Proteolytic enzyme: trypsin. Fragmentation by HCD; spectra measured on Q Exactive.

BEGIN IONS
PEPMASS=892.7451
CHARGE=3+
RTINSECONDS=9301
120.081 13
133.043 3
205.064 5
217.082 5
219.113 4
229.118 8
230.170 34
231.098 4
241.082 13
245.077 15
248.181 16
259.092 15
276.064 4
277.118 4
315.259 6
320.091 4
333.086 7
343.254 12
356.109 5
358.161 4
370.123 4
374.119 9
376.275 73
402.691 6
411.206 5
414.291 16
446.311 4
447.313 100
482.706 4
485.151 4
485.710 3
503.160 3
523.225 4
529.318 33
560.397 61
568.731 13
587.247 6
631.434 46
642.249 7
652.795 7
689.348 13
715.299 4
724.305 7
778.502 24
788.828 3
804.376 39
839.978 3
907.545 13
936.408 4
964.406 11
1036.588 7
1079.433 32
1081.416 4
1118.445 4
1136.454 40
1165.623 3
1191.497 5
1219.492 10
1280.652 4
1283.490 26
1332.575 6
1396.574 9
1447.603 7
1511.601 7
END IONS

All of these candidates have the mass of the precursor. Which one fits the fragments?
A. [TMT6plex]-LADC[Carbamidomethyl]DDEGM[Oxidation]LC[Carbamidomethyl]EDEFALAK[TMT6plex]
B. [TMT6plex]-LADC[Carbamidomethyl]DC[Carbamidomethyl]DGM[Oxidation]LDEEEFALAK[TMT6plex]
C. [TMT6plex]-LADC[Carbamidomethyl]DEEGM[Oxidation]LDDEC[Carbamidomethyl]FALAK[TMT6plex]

Choice B ([TMT6plex]-LADC[Carbamidomethyl]DC[Carbamidomethyl]DGM[Oxidation]LDEEEFALAK[TMT6plex]). For the b and y ions, the match counts are 11 for A, 20 for B and 10 for C.

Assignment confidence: confident
Identified fragments: 376.275 [y1 +K[TMT6plex]], 447.313 [y2 +A], 560.397 [y3 +L], 631.434 [y4 +A], 778.502 [y5 +F], 907.545 [y6 +E], 1036.588 [y7 +E], 1165.623 [y8 +E], 1280.652 [y9 +D], 343.254 [b1 +[TMT6plex]-L], 414.291 [b2 +A], 529.318 [b3 +D], 689.348 [b4 +C[Carbamidomethyl]], 804.376 [b5 +D], 964.406 [b6 +C[Carbamidomethyl]], 1079.433 [b7 +D], 1136.454 [b8 +G], 1283.490 [b9 +M[Oxidation]], 1396.574 [b10 +L], 1511.601 [b11 +D], 1118.445 [b8-H2O], 1219.492 [b9-CH4SO], 1332.575 [b10-CH4SO], 1447.603 [b11-CH4SO], 315.259 [a1], 936.408 [a6], 205.064 [internal GM[Oxidation]], 217.082 [internal DE-CO], 219.113 [internal FA], 229.118 [internal LD], 231.098 [internal EE-CO], 241.082 [internal EE-H2O], 245.077 [internal DE], 259.092 [internal EE], 276.064 [internal DC[Carbamidomethyl]], 277.118 [internal EF], 320.091 [internal DGM[Oxidation]], 333.086 [internal C[Carbamidomethyl]DG], 356.109 [internal DEE-H2O], 358.161 [internal LDE], 374.119 [internal DEE], 503.160 [internal DEEE], 120.081 [imm. F], 133.043 [imm. C(cam)], 230.170 [cleaved tag]